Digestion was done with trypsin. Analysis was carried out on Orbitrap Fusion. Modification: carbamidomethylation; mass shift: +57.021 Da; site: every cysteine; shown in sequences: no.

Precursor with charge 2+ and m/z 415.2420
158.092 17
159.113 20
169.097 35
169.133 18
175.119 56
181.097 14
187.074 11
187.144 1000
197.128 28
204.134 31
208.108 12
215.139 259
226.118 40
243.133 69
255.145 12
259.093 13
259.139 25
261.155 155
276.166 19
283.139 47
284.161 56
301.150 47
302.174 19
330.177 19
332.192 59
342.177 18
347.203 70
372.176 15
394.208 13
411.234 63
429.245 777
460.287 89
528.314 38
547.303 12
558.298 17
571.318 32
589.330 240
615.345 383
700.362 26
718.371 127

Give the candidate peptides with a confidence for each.
TISVPAGGK 99%

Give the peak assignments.
169.097 (internal PA), 187.144 (a2), 197.128 (b2-H2O), 204.134 (y2), 215.139 (b2), 226.118 (internal PAG), 261.155 (y3), 283.139 (internal PAGG), 284.161 (b3-H2O), 302.174 (b3), 332.192 (y4), 429.245 (y5), 528.314 (y6), 615.345 (y7)
Likely also present: LEEIATR, 2+, precursor 416.23. Ions: 175.119 (y1), 243.133 (b2), 276.166 (y2), 347.203 (y3), 372.176 (b3), 460.287 (y4), 589.330 (y5), 718.371 (y6)